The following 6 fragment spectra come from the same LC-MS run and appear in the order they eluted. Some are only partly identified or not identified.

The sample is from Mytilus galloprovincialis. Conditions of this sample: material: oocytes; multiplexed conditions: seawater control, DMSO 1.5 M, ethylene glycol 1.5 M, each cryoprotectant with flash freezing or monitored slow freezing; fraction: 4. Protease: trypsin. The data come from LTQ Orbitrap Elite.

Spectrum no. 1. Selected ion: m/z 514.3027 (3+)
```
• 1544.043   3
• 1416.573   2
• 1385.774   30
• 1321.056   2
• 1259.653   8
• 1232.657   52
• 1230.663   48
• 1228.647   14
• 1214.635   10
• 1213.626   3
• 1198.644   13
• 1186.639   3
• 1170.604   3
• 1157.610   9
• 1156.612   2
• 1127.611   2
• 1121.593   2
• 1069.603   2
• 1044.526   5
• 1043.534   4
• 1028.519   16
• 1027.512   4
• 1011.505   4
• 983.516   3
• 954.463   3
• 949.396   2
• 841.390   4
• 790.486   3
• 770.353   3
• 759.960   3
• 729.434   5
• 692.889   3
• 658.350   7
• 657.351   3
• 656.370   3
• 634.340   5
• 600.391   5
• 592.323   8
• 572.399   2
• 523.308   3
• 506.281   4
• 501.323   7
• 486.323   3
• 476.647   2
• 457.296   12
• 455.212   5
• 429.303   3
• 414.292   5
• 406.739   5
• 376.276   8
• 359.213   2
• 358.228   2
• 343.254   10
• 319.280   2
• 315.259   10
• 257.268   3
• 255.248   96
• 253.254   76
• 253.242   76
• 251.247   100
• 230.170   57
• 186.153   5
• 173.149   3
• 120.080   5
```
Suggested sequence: (+229.16)-IASVEATLEK(+229.16) and a sodium ion in place of a proton (+21.982 Da), position not fixed by the fragments [tentative]
Peak labels:
```
• 1544.043   3 = ?
• 1416.573   2 = ?
• 1385.774   30 = ?
• 1321.056   2 = ?
• 1259.653   8 = ?
• 1232.657   52 = ?
• 1230.663   48 = ?
• 1228.647   14 = ?
• 1214.635   10 = ?
• 1213.626   3 = ?
• 1198.644   13 = y9
• 1186.639   3 = ?
• 1170.604   3 = ?
• 1157.610   9 = ?
• 1156.612   2 = ?
• 1127.611   2 = y8
• 1121.593   2 = ?
• 1069.603   2 = ?
• 1044.526   5 = ?
• 1043.534   4 = ?
• 1028.519   16 = ?
• 1027.512   4 = ?
• 1011.505   4 = ?
• 983.516   3 = ?
• 954.463   3 = ?
• 949.396   2 = ?
• 841.390   4 = ?
• 790.486   3 = ?
• 770.353   3 = ?
• 759.960   3 = ?
• 729.434   5 = b5
• 692.889   3 = ?
• 658.350   7 = ?
• 657.351   3 = ?
• 656.370   3 = ?
• 634.340   5 = ?
• 600.391   5 = b4
• 592.323   8 = ?
• 572.399   2 = a4
• 523.308   3 = ?
• 506.281   4 = ?
• 501.323   7 = b3
• 486.323   3 = ?
• 476.647   2 = ?
• 457.296   12 = ?
• 455.212   5 = ?
• 429.303   3 = ?
• 414.292   5 = b2
• 406.739   5 = y5^2
• 376.276   8 = y1
• 359.213   2 = ?
• 358.228   2 = ?
• 343.254   10 = b1
• 319.280   2 = ?
• 315.259   10 = a1
• 257.268   3 = ?
• 255.248   96 = ?
• 253.254   76 = ?
• 253.242   76 = ?
• 251.247   100 = ?
• 230.170   57 = intact tag
• 186.153   5 = ?
• 173.149   3 = ?
• 120.080   5 = ?
```

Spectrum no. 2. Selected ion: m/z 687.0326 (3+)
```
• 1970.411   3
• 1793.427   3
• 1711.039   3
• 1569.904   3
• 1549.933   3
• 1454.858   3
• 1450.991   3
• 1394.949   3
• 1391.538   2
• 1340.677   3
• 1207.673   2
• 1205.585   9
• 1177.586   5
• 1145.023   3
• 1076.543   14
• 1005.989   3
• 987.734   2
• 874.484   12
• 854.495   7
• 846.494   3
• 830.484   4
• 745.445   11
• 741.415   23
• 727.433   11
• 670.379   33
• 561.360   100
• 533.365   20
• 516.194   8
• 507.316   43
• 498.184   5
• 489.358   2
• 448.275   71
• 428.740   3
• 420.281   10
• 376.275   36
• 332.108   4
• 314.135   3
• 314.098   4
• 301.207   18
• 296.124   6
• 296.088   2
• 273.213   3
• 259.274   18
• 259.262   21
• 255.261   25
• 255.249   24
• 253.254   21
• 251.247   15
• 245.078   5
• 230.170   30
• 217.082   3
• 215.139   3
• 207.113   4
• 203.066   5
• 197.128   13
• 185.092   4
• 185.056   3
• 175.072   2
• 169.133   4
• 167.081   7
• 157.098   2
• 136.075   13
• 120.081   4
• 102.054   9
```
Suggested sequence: (+229.16)-AFIPSESDELAYMK(+229.16) [confident]
Peak labels:
```
• 1970.411   3 = ?
• 1793.427   3 = ?
• 1711.039   3 = ?
• 1569.904   3 = ?
• 1549.933   3 = ?
• 1454.858   3 = ?
• 1450.991   3 = ?
• 1394.949   3 = ?
• 1391.538   2 = ?
• 1340.677   3 = ?
• 1207.673   2 = ?
• 1205.585   9 = b9
• 1177.586   5 = a9
• 1145.023   3 = ?
• 1076.543   14 = b8
• 1005.989   3 = ?
• 987.734   2 = ?
• 874.484   12 = b6
• 854.495   7 = y5
• 846.494   3 = a6
• 830.484   4 = ?
• 745.445   11 = b5
• 741.415   23 = y4
• 727.433   11 = b5-18
• 670.379   33 = y3
• 561.360   100 = b3
• 533.365   20 = a3
• 516.194   8 = internal PSESD
• 507.316   43 = y2
• 498.184   5 = ?
• 489.358   2 = ?
• 448.275   71 = b2
• 428.740   3 = ?
• 420.281   10 = a2
• 376.275   36 = y1
• 332.108   4 = internal ESD
• 314.135   3 = internal PSE
• 314.098   4 = internal ESD-18
• 301.207   18 = b1
• 296.124   6 = internal PSE-18
• 296.088   2 = ?
• 273.213   3 = a1
• 259.274   18 = ?
• 259.262   21 = ?
• 255.261   25 = ?
• 255.249   24 = ?
• 253.254   21 = ?
• 251.247   15 = ?
• 245.078   5 = internal DE
• 230.170   30 = intact tag
• 217.082   3 = internal SE
• 215.139   3 = ?
• 207.113   4 = ?
• 203.066   5 = internal SD
• 197.128   13 = ?
• 185.092   4 = internal PS
• 185.056   3 = internal SD-18
• 175.072   2 = internal SD-28
• 169.133   4 = ?
• 167.081   7 = internal PS-18
• 157.098   2 = internal PS-28
• 136.075   13 = imm. Y
• 120.081   4 = imm. F
• 102.054   9 = imm. E
```

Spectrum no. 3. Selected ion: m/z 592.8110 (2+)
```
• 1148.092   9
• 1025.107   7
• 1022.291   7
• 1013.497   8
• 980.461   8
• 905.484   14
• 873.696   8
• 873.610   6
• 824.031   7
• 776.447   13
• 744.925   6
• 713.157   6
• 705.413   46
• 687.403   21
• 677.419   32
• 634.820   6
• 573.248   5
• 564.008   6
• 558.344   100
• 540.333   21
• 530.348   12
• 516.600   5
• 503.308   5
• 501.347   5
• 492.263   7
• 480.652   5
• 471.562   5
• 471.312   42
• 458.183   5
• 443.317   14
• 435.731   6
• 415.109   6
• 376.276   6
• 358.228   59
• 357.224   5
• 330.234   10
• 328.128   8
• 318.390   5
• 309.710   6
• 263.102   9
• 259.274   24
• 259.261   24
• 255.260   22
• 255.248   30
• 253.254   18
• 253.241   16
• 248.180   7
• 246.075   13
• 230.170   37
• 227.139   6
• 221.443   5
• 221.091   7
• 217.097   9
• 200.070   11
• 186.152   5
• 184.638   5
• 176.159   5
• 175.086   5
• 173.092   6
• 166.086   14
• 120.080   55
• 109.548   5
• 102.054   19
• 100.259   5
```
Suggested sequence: (+229.16)-QLSFAENF [confident]
Peak labels:
```
• 1148.092   9 = ?
• 1025.107   7 = ?
• 1022.291   7 = ?
• 1013.497   8 = ?
• 980.461   8 = ?
• 905.484   14 = b6
• 873.696   8 = ?
• 873.610   6 = ?
• 824.031   7 = ?
• 776.447   13 = b5
• 744.925   6 = ?
• 713.157   6 = ?
• 705.413   46 = b4
• 687.403   21 = b4-18
• 677.419   32 = a4
• 634.820   6 = ?
• 573.248   5 = ?
• 564.008   6 = ?
• 558.344   100 = b3
• 540.333   21 = b3-18
• 530.348   12 = a3
• 516.600   5 = ?
• 503.308   5 = ?
• 501.347   5 = ?
• 492.263   7 = ?
• 480.652   5 = ?
• 471.562   5 = ?
• 471.312   42 = b2
• 458.183   5 = ?
• 443.317   14 = a2
• 435.731   6 = ?
• 415.109   6 = ?
• 376.276   6 = ?
• 358.228   59 = b1
• 357.224   5 = ?
• 330.234   10 = a1
• 328.128   8 = ?
• 318.390   5 = ?
• 309.710   6 = ?
• 263.102   9 = y2-17
• 259.274   24 = ?
• 259.261   24 = ?
• 255.260   22 = ?
• 255.248   30 = ?
• 253.254   18 = ?
• 253.241   16 = ?
• 248.180   7 = ?
• 246.075   13 = ?
• 230.170   37 = intact tag
• 227.139   6 = ?
• 221.443   5 = ?
• 221.091   7 = ?
• 217.097   9 = ?
• 200.070   11 = ?
• 186.152   5 = ?
• 184.638   5 = ?
• 176.159   5 = ?
• 175.086   5 = ?
• 173.092   6 = ?
• 166.086   14 = y1
• 120.080   55 = imm. F
• 109.548   5 = ?
• 102.054   19 = imm. E
• 100.259   5 = ?
```

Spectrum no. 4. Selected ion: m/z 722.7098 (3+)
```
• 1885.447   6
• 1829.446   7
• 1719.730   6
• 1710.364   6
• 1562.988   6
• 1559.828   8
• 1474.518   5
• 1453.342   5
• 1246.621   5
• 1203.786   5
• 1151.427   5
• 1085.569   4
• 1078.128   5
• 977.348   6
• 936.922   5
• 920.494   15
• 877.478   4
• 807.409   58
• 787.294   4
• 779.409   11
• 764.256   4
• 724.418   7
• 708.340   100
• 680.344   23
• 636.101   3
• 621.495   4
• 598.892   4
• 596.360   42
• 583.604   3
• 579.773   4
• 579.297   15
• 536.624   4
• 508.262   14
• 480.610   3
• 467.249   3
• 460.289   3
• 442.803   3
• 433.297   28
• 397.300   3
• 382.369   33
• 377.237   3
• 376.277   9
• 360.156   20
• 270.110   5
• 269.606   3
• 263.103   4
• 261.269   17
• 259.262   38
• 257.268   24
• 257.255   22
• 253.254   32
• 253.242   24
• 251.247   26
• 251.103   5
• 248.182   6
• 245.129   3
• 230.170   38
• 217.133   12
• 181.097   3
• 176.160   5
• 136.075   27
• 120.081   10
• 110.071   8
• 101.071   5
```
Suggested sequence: (+229.16)-YDAEVIPFDYQYGK(+229.16) [confident]
Peak labels:
```
• 1885.447   6 = ?
• 1829.446   7 = ?
• 1719.730   6 = ?
• 1710.364   6 = ?
• 1562.988   6 = ?
• 1559.828   8 = ?
• 1474.518   5 = ?
• 1453.342   5 = ?
• 1246.621   5 = y8
• 1203.786   5 = ?
• 1151.427   5 = ?
• 1085.569   4 = ?
• 1078.128   5 = ?
• 977.348   6 = ?
• 936.922   5 = ?
• 920.494   15 = b6
• 877.478   4 = ?
• 807.409   58 = b5
• 787.294   4 = ?
• 779.409   11 = a5
• 764.256   4 = ?
• 724.418   7 = y4
• 708.340   100 = b4
• 680.344   23 = a4
• 636.101   3 = ?
• 621.495   4 = ?
• 598.892   4 = ?
• 596.360   42 = y3
• 583.604   3 = ?
• 579.773   4 = ?
• 579.297   15 = b3
• 536.624   4 = ?
• 508.262   14 = b2
• 480.610   3 = ?
• 467.249   3 = ?
• 460.289   3 = ?
• 442.803   3 = ?
• 433.297   28 = y2
• 397.300   3 = ?
• 382.369   33 = ?
• 377.237   3 = ?
• 376.277   9 = y1
• 360.156   20 = internal PFD
• 270.110   5 = ?
• 269.606   3 = ?
• 263.103   4 = ?
• 261.269   17 = ?
• 259.262   38 = ?
• 257.268   24 = ?
• 257.255   22 = ?
• 253.254   32 = ?
• 253.242   24 = ?
• 251.247   26 = ?
• 251.103   5 = ?
• 248.182   6 = ?
• 245.129   3 = ?
• 230.170   38 = intact tag
• 217.133   12 = ?
• 181.097   3 = ?
• 176.160   5 = ?
• 136.075   27 = imm. Y
• 120.081   10 = imm. F
• 110.071   8 = ?
• 101.071   5 = imm. Q
```

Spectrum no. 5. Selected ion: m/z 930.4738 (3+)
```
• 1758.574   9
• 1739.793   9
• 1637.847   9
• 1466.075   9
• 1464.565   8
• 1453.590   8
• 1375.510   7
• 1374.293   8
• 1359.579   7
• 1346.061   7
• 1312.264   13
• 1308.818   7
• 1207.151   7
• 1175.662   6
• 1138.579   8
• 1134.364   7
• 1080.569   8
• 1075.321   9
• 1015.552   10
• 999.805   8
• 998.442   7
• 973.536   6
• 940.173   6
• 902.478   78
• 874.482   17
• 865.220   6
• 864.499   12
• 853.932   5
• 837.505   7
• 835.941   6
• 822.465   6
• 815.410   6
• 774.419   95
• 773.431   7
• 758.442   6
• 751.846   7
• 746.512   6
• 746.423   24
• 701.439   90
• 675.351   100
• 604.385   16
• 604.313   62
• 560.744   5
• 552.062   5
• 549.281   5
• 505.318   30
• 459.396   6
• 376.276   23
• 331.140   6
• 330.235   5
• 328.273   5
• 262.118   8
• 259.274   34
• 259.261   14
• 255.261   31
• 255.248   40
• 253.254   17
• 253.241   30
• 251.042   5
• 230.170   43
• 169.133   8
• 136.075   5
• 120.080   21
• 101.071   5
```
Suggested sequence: (+229.16)-TASDAVQIFGGN(+0.98)GFNSEYPVEK(+229.16) [leaning] / (+229.16)-TASDAVQIFGGNGFN(+0.98)SEYPVEK(+229.16) [doubtful]
Peak labels, assuming the first:
```
• 1758.574   9 = ?
• 1739.793   9 = ?
• 1637.847   9 = ?
• 1466.075   9 = ?
• 1464.565   8 = ?
• 1453.590   8 = ?
• 1375.510   7 = ?
• 1374.293   8 = ?
• 1359.579   7 = ?
• 1346.061   7 = ?
• 1312.264   13 = ?
• 1308.818   7 = ?
• 1207.151   7 = ?
• 1175.662   6 = ?
• 1138.579   8 = ?
• 1134.364   7 = ?
• 1080.569   8 = y7
• 1075.321   9 = ?
• 1015.552   10 = b8
• 999.805   8 = ?
• 998.442   7 = ?
• 973.536   6 = ?
• 940.173   6 = ?
• 902.478   78 = b7
• 874.482   17 = a7
• 865.220   6 = ?
• 864.499   12 = y5
• 853.932   5 = ?
• 837.505   7 = ?
• 835.941   6 = ?
• 822.465   6 = ?
• 815.410   6 = ?
• 774.419   95 = b6
• 773.431   7 = ?
• 758.442   6 = ?
• 751.846   7 = ?
• 746.512   6 = ?
• 746.423   24 = a6
• 701.439   90 = y4
• 675.351   100 = b5
• 604.385   16 = y3
• 604.313   62 = b4
• 560.744   5 = ?
• 552.062   5 = ?
• 549.281   5 = ?
• 505.318   30 = y2
• 459.396   6 = ?
• 376.276   23 = y1
• 331.140   6 = ?
• 330.235   5 = ?
• 328.273   5 = ?
• 262.118   8 = internal FN
• 259.274   34 = ?
• 259.261   14 = ?
• 255.261   31 = ?
• 255.248   40 = ?
• 253.254   17 = ?
• 253.241   30 = ?
• 251.042   5 = ?
• 230.170   43 = intact tag
• 169.133   8 = ?
• 136.075   5 = imm. Y
• 120.080   21 = imm. F
• 101.071   5 = imm. Q
```

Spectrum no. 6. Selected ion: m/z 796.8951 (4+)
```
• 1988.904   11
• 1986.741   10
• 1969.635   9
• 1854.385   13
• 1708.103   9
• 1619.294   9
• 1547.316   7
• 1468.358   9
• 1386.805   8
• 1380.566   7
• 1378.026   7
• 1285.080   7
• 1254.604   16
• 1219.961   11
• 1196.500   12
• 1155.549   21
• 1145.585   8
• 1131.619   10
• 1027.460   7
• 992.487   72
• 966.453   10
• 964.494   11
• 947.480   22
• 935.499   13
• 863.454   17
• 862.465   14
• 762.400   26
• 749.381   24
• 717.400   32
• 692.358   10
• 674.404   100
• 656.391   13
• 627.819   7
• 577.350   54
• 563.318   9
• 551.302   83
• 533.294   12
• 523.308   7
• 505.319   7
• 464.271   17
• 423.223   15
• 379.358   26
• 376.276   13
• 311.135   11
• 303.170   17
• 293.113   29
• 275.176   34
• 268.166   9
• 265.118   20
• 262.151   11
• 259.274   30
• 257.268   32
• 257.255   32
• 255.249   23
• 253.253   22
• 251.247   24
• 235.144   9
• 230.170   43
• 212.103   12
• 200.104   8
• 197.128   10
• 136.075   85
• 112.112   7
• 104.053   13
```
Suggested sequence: (+229.16)-AYSPNTEYVYEYEAQLATGMPGGSK(+229.16) [tentative]
Peak labels:
```
• 1988.904   11 = ?
• 1986.741   10 = ?
• 1969.635   9 = ?
• 1854.385   13 = ?
• 1708.103   9 = ?
• 1619.294   9 = ?
• 1547.316   7 = ?
• 1468.358   9 = ?
• 1386.805   8 = ?
• 1380.566   7 = ?
• 1378.026   7 = ?
• 1285.080   7 = ?
• 1254.604   16 = ?
• 1219.961   11 = ?
• 1196.500   12 = ?
• 1155.549   21 = b8
• 1145.585   8 = ?
• 1131.619   10 = ?
• 1027.460   7 = ?
• 992.487   72 = b7
• 966.453   10 = ?
• 964.494   11 = a7
• 947.480   22 = ?
• 935.499   13 = ?
• 863.454   17 = b6
• 862.465   14 = y7
• 762.400   26 = b5
• 749.381   24 = ?
• 717.400   32 = ?
• 692.358   10 = ?
• 674.404   100 = y5
• 656.391   13 = y5-18
• 627.819   7 = ?
• 577.350   54 = y4
• 563.318   9 = ?
• 551.302   83 = b3
• 533.294   12 = b3-18
• 523.308   7 = a3
• 505.319   7 = ?
• 464.271   17 = b2
• 423.223   15 = y7-17^2
• 379.358   26 = ?
• 376.276   13 = y1
• 311.135   11 = ?
• 303.170   17 = ?
• 293.113   29 = internal EY
• 275.176   34 = ?
• 268.166   9 = ?
• 265.118   20 = internal EY-28
• 262.151   11 = ?
• 259.274   30 = ?
• 257.268   32 = ?
• 257.255   32 = ?
• 255.249   23 = ?
• 253.253   22 = ?
• 251.247   24 = ?
• 235.144   9 = ?
• 230.170   43 = intact tag
• 212.103   12 = internal PN
• 200.104   8 = internal AQ
• 197.128   10 = ?
• 136.075   85 = imm. Y
• 112.112   7 = ?
• 104.053   13 = imm. M
```